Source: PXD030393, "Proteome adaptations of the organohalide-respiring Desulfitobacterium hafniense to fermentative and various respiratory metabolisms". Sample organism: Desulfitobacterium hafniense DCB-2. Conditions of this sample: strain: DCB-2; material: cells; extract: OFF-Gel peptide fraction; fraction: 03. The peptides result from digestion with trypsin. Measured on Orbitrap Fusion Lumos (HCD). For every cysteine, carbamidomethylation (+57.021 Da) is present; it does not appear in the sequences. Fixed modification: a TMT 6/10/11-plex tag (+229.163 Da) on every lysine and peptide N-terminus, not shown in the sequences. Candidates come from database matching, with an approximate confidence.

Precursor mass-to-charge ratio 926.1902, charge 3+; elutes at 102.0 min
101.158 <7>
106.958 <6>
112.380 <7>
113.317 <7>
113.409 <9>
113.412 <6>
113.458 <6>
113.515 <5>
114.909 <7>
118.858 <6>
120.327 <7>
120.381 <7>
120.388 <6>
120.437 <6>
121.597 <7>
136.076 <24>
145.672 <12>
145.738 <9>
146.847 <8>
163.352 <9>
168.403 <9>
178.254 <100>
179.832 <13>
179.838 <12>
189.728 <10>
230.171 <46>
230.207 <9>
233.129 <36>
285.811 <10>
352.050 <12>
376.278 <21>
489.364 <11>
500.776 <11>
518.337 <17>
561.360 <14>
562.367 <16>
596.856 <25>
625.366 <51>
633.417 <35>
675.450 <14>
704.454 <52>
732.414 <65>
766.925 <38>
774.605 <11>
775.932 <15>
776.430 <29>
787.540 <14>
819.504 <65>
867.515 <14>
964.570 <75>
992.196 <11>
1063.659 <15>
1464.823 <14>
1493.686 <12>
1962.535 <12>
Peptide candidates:
#1 KLSFEEGVDSYVPYAGSLK | 0.99
Modified residues: only the fixed ones | Monoisotopic mass: 2775.5303 Da | Precursor mass error: +6.6 ppm | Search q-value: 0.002 | From protein: IMP dehydrogenase (Dhaf_3214, B8G1I1) | Organism: Desulfitobacterium hafniense
Fragment annotation: 136.076 [immonium Y] | 230.171 [whole tag] | 376.278 [y1] | 489.364 [y2] | 596.856 [b6 2+] | 625.366 [b7 2+] | 633.417 [y4] | 704.454 [y5] | 732.414 [b9 2+] | 766.925 [b10-H2O 2+] | 775.932 [b10 2+] | 867.515 [y6] | 964.570 [y7] | 1063.659 [b5]